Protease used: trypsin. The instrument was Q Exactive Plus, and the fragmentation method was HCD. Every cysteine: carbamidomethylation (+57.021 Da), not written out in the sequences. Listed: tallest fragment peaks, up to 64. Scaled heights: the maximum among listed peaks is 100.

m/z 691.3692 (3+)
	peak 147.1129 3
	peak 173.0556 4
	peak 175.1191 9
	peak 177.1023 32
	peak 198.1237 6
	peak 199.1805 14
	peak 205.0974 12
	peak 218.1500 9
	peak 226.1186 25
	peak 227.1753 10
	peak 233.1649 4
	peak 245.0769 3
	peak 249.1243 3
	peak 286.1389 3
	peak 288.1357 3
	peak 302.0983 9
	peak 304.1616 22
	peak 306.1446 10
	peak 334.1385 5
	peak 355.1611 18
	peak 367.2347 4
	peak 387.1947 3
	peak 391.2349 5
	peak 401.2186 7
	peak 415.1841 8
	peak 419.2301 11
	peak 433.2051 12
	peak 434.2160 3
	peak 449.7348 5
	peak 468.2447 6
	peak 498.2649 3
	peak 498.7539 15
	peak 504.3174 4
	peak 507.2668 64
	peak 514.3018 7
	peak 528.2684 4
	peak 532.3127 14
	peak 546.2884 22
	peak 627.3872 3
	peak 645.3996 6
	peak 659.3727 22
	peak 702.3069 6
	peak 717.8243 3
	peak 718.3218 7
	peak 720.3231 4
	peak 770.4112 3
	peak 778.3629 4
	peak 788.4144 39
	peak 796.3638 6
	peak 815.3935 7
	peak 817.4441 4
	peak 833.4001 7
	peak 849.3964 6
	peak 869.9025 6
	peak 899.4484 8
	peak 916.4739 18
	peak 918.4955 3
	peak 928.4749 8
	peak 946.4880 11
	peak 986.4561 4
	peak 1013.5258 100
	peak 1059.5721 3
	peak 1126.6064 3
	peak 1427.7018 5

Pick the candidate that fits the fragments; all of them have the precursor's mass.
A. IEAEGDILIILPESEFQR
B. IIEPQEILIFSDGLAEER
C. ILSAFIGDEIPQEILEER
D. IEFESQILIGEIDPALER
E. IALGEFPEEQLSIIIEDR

Option C. Matched b and y ions per candidate: 1 for A, 4 for B, 17 for C, 2 for D and 1 for E.

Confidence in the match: 0.99
Fragment assignments: y8 1013.5258, y8^2 507.2668, y6 788.4144, PQ internal 226.1186, y5 659.3727, y4 546.2884, y2 304.1616, y7 916.4739, PQE internal 355.1611, y8-NH3^2 498.7539, a2 199.1805, b5 532.3127, y3 433.2051, b9 946.4880, LSAF internal 419.2301, SAF internal 306.1446, b2 227.1753, y1 175.1191, GDE internal 302.0983, IGDE internal 415.1841, y7-NH3 899.4484, b9-H2O 928.4749, b5-H2O 514.3018, b6 645.3996, PQ-CO internal 198.1237, EIPQ internal 468.2447, y7-H2O^2 449.7348, y12 1427.7018, b8 817.4441, a5 504.3174, GD internal 173.0556, b4-H2O 367.2347, y6-H2O 770.4112, b10 1059.5721, IGD internal 286.1389, y8-H2O^2 498.2649, SAF-H2O internal 288.1357, b6-H2O 627.3872, a9 918.4955, y9 1126.6064, DE internal 245.0769